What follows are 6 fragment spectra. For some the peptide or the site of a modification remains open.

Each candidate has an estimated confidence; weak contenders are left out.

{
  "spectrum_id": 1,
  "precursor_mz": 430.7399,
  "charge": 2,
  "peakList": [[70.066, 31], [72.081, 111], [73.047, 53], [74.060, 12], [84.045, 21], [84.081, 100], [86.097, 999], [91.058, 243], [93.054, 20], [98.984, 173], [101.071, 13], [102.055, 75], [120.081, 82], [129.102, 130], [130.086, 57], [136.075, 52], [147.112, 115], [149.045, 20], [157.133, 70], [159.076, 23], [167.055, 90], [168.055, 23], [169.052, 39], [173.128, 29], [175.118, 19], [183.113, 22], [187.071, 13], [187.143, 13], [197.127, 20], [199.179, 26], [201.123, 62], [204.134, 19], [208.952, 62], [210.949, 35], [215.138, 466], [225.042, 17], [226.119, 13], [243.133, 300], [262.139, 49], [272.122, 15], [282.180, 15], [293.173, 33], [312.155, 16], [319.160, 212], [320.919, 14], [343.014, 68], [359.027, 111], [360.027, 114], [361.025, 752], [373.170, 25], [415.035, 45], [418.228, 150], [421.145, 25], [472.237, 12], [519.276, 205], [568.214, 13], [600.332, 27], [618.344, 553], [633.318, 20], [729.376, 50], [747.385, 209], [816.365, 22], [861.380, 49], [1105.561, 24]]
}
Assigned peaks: {"147.112": "y1", "262.139": "y2", "319.160": "y3", "418.228": "y4", "519.276": "y5", "618.344": "y6", "747.385": "y7", "243.133": "b2", "129.102": "y1-H2O", "130.086": "y1-NH3", "600.332": "y6-H2O", "729.376": "y7-H2O", "215.138": "a2", "173.128": "internal VT-CO", "183.113": "internal VT-H2O", "201.123": "internal VT", "272.122": "internal VGD", "373.170": "internal TVGD", "72.081": "imm. V", "74.060": "imm. T", "84.045": "imm. E-H2O", "84.081": "imm. K-NH3", "86.097": "imm. L/I", "102.055": "imm. E"}
Peptide matches:
1. LEVTVGDK (99%)
Calculated mass: 859.4651 Da
Cleavages seen: 7 of 7
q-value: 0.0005

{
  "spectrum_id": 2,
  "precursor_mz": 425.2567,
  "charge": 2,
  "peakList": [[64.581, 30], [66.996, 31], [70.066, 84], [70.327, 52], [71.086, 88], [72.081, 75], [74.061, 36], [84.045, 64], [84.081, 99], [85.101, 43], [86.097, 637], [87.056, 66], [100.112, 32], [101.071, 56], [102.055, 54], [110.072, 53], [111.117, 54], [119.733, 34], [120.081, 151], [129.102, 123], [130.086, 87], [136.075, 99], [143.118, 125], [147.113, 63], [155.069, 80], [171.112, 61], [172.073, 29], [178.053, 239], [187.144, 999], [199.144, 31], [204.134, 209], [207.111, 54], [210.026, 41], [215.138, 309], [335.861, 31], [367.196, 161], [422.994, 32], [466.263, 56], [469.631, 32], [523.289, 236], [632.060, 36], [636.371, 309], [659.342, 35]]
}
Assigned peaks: {"147.113": "y1", "204.134": "y2", "367.196": "y3", "523.289": "y4", "636.371": "y5", "129.102": "y1-H2O", "130.086": "y1-NH3", "84.081": "imm. K-NH3", "86.097": "imm. L/I", "136.075": "imm. Y"}
Peptide matches:
1. GRIRYGK (85%)
Calculated mass: 848.4981 Da
Cleavages seen: 5 of 6
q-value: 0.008
Protein: Uncharacterized protein (SAMN05444388_10291, A0A1M5IH47)
Protein positions: 42-48
Organism: Flavobacterium johnsoniae

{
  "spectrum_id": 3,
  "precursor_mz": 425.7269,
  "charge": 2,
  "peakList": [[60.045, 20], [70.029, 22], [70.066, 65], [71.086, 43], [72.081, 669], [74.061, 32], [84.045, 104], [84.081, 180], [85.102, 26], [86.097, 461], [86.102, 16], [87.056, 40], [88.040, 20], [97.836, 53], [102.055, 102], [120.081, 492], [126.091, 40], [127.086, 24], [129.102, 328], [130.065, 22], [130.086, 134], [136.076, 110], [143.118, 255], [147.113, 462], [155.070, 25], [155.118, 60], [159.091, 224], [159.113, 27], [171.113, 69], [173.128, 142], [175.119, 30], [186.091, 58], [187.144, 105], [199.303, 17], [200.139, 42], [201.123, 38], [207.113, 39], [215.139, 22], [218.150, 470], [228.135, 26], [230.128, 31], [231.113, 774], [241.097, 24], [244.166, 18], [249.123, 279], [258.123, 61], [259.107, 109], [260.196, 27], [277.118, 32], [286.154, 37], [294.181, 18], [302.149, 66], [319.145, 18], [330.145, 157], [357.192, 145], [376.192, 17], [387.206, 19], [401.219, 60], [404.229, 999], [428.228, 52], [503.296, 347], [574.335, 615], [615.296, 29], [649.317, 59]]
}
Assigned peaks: no ion series assigned
Peptide matches: unidentified

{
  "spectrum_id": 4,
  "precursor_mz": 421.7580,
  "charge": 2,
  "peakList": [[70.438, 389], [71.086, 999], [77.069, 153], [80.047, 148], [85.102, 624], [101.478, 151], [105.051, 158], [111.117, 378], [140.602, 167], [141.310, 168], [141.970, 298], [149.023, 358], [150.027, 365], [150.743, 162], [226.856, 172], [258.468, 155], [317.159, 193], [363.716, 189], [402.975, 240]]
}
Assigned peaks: no ion series assigned
Peptide matches: no confident match

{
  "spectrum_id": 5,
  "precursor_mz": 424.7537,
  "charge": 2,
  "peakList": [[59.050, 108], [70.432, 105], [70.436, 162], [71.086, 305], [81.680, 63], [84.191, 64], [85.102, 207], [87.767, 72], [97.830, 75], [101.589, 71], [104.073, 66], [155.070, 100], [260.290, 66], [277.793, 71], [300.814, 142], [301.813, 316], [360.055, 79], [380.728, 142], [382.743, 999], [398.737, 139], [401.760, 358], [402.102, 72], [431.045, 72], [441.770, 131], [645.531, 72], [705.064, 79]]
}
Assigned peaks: no ion series assigned
Peptide matches: unidentified

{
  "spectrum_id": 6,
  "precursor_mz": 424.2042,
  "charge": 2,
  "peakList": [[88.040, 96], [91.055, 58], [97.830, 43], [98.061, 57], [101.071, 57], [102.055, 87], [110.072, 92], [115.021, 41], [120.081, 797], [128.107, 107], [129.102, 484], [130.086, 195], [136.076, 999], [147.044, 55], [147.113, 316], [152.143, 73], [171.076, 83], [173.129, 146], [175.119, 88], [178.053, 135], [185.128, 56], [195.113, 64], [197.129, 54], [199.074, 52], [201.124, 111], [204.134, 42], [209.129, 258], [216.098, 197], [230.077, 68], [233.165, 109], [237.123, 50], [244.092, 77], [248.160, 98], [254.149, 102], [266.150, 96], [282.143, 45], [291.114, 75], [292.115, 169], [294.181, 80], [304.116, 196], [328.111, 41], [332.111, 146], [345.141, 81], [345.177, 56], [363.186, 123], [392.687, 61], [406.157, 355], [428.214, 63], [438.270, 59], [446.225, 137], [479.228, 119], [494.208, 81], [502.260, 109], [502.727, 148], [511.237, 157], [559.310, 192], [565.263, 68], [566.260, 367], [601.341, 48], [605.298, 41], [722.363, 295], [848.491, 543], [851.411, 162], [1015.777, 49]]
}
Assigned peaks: no ion series assigned
Peptide matches: unknown

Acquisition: Source organism: Flavobacterium johnsoniae. Sample details: strain: CJ1827 (streptomycin-resistant derivative of ATCC 17061); material: cell lysate; medium: Casitone Yeast Extract (CYE); extract: anti-GFP co-immunoprecipitation after DSSO cross-linking. Proteins were cut into peptides with trypsin. Data acquired on Q Exactive Plus. The peak lists were processed by MaxQuant, which moves fragments of known charge to their 1+ m/z.